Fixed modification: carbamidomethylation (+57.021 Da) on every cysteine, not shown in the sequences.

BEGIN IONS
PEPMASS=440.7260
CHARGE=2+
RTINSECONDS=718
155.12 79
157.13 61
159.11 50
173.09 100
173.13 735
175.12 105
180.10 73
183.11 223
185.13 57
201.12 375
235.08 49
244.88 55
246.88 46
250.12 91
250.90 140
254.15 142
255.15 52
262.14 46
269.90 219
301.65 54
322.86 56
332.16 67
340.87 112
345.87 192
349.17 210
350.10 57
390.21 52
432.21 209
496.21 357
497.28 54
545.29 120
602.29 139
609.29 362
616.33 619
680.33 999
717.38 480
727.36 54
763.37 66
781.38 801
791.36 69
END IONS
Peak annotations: y_2 +DK at 262.14, y_3 +S at 349.17, y_4 +M[+15.9949] at 496.21, y_5 +I at 609.29, y_6 +A at 680.33, y_7 +T at 781.38, b_2 +VT at 201.12, y_5-CH4SO at 545.29, y_6-CH4SO at 616.33, y_7-CH4SO at 717.38, y_7-H2O at 763.37, b_2-H2O at 183.11, b_3-H2O at 254.15, a_2 at 173.13, precursor-NH3^2 at 432.21, AI-CO internal at 157.13, TA internal at 173.09, AI internal at 185.13, M[+15.9949]S internal at 235.08, AIM[+15.9949] internal at 332.16, M[+15.9949]SD internal at 350.10
Hits:
  VTAIM[+15.9949]SDK	99%
Modified residues: oxidation on M5; Elemental formula: C36H65N9O14S; Theoretical neutral mass: 879.4372 Da; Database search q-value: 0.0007; Measured neutral mass: 879.437 Da; Residues whose order the peaks leave open: D7-K8

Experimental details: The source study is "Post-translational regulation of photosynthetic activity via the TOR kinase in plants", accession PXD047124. Organism: Nicotiana benthamiana. Sample conditions: material: leaf; treatment: biotin labelling; time: 30 min; extract: streptavidin enrichment of biotinylated proteins. The protease here was trypsin. MS2 spectra: HCD, acquired on Q Exactive.